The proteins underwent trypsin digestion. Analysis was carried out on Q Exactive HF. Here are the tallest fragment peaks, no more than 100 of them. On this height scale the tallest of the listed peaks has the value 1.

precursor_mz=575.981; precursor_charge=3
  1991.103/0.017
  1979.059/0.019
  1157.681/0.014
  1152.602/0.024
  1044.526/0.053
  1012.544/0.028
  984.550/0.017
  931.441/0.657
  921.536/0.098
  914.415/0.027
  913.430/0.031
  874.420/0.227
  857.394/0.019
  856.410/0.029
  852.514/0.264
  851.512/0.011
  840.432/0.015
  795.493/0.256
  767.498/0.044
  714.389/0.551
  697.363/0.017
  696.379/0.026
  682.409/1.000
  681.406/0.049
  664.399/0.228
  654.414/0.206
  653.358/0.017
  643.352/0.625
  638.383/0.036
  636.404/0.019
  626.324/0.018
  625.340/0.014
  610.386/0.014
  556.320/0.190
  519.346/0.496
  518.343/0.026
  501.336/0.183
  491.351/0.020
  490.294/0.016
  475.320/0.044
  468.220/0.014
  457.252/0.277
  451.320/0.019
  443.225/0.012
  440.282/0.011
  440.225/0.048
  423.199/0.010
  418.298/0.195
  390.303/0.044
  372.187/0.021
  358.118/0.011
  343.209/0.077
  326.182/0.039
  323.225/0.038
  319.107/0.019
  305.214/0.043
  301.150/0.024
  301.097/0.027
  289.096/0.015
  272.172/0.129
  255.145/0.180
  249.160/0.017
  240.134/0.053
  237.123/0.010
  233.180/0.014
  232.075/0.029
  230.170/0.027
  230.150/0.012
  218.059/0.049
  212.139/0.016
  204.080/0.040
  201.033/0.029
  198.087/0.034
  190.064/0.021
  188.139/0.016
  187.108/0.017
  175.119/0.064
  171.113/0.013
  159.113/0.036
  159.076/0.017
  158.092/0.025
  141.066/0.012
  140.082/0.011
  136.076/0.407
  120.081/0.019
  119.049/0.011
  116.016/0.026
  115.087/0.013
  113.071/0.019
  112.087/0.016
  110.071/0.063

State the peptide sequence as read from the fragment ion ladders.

Converting the precursor at m/z 575.981 (3+) to neutral mass gives 1724.921 Da.

y series from the C-terminal end, starting value H2O + H+ (19.018):
y1 175.119: +156.101 = R
y2 272.172: +97.053 = P
y3 343.209: +71.037 = A
y4 457.252: +114.043 = N
y5 556.320: +99.068 = V
y6 643.352: +87.032 = S
y7 714.389: +71.037 = A
y8 874.420: +160.031 = C(+57.02)
y9 931.441: +57.021 = G
y10 1044.526: +113.085 = L/I
The gap from the last y ion to the whole peptide (MH+) is 681.40, which corresponds to a gap, not read here

Series: b; read from: N-terminus; start: a proton (1.007):
b1 418.298: +417.291 = L/I with the terminal +304.21
b2 519.346: +101.048 = T
b3 682.409: +163.063 = Y
b4 795.493: +113.084 = L/I
b5 852.514: +57.021 = G
b6 1012.544: +160.030 = C(+57.02)

With a calculated mass of 1724.920 Da, (+304.21)-LTYLGC(+57.02)ASVNAPR is the matched peptide. Caveat: nothing in these steps tells L from I.

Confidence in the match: 99%
Fragment assignments:
682.409: b3
931.441: y9
643.352: y6
714.389: y7
519.346: b2
136.076: imm. Y
457.252: y4
852.514: b5
795.493: b4
664.399: b3-H2O
874.420: y8
654.414: a3
418.298: b1
556.320: y5
501.336: b2-H2O
255.145: y2-NH3
272.172: y2
343.209: y3
175.119: y1
1044.526: y10
218.059: int. GC(+57.02)
440.225: y4-NH3
390.303: a1
767.498: a4
305.214: whole tag
204.080: int. C(+57.02)A-CO
326.182: y3-NH3
159.113: int. SV-CO
913.430: y9-H2O
856.410: y8-H2O
232.075: int. C(+57.02)A
1012.544: b6
914.415: y9-NH3
301.097: int. C(+57.02)AS-H2O
696.379: y7-H2O
158.092: y1-NH3
1152.602: b8-H2O
301.150: int. SVN
190.064: int. GC(+57.02)-CO
372.187: int. ASVN
491.351: a2
319.107: int. C(+57.02)AS
857.394: y8-NH3
626.324: y6-NH3
697.363: y7-NH3
187.108: int. SV
984.550: a6
159.076: int. AS
112.087: imm. R-NH3
289.096: int. GC(+57.02)A
625.340: y6-H2O
171.113: int. LG
141.066: int. AS-H2O